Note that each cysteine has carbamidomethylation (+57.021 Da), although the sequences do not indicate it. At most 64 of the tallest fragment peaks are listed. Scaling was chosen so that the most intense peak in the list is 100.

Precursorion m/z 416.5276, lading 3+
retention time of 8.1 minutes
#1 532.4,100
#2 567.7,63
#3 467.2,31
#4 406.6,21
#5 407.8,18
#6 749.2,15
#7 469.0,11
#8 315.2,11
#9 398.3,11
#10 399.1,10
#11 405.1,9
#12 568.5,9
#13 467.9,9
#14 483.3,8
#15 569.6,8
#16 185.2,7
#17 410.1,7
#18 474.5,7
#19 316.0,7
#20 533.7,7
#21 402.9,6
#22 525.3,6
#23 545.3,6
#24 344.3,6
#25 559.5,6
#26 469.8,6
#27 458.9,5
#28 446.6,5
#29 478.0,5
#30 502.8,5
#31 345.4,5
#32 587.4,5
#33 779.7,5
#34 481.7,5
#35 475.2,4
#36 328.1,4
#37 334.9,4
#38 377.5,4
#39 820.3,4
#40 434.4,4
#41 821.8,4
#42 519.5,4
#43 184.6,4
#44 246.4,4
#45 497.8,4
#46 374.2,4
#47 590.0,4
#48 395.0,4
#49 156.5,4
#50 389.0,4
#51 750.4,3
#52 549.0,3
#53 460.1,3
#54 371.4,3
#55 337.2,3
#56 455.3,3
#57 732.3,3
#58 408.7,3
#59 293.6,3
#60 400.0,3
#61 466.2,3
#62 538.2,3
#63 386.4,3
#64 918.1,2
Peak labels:
b_2	185.2
y_5 2+	293.6
y_3	315.2
b_8 2+	467.2
y_9 2+	532.4
y_10 2+	567.7
Putative peptide: LADCSDRDPAK
ID confidence: firm
Modifications: only the fixed ones
Monoisotopic mass: 1246.5612 Da
Precursor mass error: -0.2 ppm
Share of listed intensity explained: 39%
Bond coverage: 4 of 10

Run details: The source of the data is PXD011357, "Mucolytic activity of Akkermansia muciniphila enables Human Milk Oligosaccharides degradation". The specimen is from Akkermansia muciniphila ATCC BAA-835. The sample: strain: Muc T (ATCC BAA-835); material: cells; genotype: wild type; medium: basal medium with 0.5% purified mucin; time: 15 h. Proteolysis: trypsin. Peptides were fragmented with CID and the spectra were recorded on LTQ Orbitrap. Fragments were measured at unit resolution, so match them within 0.5 m/z.